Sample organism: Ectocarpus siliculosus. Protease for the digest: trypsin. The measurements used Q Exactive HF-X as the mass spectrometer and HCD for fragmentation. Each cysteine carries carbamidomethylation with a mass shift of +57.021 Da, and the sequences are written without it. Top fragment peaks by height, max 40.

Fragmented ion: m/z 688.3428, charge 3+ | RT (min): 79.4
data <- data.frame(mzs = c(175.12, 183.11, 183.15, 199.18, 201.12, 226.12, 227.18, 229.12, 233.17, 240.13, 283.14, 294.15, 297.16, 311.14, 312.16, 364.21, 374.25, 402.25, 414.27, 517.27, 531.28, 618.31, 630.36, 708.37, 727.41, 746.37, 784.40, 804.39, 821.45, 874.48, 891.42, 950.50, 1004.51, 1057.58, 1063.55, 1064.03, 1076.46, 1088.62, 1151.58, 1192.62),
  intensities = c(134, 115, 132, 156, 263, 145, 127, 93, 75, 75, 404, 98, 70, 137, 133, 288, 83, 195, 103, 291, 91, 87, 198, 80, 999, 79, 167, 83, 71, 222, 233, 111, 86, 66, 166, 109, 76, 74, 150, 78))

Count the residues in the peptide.
The peptide is 16 residues long.

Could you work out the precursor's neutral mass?
From (m/z − 1.00728) × 3 we get 2062.007 Da.

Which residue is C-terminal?
R, arginine.

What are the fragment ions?
y1	175.12
y3	402.25
y4	517.27
y5	630.36
y6	727.41
y6 2+	364.21
y7	874.48
y9	1088.62
b2	311.14
b8	1076.46
a2	283.14
internal ID-CO	201.12
internal ID	229.12

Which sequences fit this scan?
YFYDEKETLFPIDLNR (prob. 99%)

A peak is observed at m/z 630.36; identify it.
m/z 630.36 is y5: the last 5 residues (IDLNR), charge 1+.

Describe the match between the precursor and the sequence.
Taking 688.3422 as the calculated m/z, the error equals +0.9 ppm.